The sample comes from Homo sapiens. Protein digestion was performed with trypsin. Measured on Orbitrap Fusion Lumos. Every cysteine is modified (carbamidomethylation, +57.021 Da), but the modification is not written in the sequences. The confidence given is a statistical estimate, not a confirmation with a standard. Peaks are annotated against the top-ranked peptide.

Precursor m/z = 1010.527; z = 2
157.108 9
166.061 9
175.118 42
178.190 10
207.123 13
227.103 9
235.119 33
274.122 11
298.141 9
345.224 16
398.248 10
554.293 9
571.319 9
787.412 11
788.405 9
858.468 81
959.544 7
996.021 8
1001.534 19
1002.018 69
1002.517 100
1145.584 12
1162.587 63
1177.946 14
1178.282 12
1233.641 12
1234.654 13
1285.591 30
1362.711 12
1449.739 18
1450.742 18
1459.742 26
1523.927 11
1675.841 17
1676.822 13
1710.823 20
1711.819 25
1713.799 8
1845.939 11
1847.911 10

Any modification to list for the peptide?
No, there is none to report.

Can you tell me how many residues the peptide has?
17 residues in total.

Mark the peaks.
{"y1 +R": 175.118, "y3 +AV": 345.224, "y5 +PE": 571.319, "y8 +SLS": 858.468, "y11 +LFD": 1233.641, "y13 +PE": 1459.742, "b3 +RLQ": 398.248, "b6 +YPE": 787.412, "b9 +LFD": 1162.587, "b11 +SL": 1362.711, "b12 +S": 1449.739, "b14 +PE": 1675.841, "b16 +AV": 1845.939, "y1-H2O": 157.108, "y5-NH3": 554.293, "parent-H2O²⁺": 1001.534, "parent-NH3²⁺": 1002.018, "PE internal": 227.103, "PEA internal": 298.141, "parent-NH3²⁺ M+1": 1002.517, "y11 M+1": 1234.654, "b12 M+1": 1450.742}

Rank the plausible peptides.
RLQYPELFDSLSPEAVR
Estimated probability: 99%

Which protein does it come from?
Retinaldehyde-binding protein 1 (RLBP1, P12271), residues 121 to 137.